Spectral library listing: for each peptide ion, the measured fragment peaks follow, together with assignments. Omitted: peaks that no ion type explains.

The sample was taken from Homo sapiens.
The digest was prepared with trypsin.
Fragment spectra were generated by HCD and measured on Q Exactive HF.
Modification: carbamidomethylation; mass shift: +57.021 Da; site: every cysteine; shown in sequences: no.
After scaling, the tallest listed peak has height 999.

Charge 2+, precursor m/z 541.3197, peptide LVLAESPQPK
(84.045, 133) <Imm-E-H2O>
(84.081, 189) <Imm-K-NH3>
(86.097, 999) <Imm-L/I>
(101.071, 143) <Imm-Q>
(102.055, 113) <Imm-E>
(129.103, 245) <y(1)-H2O>
(130.087, 92) <y(1)-NH3>
(147.113, 131) <y(1)>
(157.133, 74) <int LA-CO>
(185.129, 92) <int LA>
(185.165, 659) <a(2)>
(213.160, 395) <b(2)>
(226.119, 91) <int PQ>
(244.166, 159) <y(2)>
(326.244, 55) <b(3)>
(469.279, 143) <y(4)>
(556.310, 140) <y(5)>
(685.353, 184) <y(6)>
(756.390, 296) <y(7)>
(869.473, 461) <y(8)>
Confidence: near certain, 99%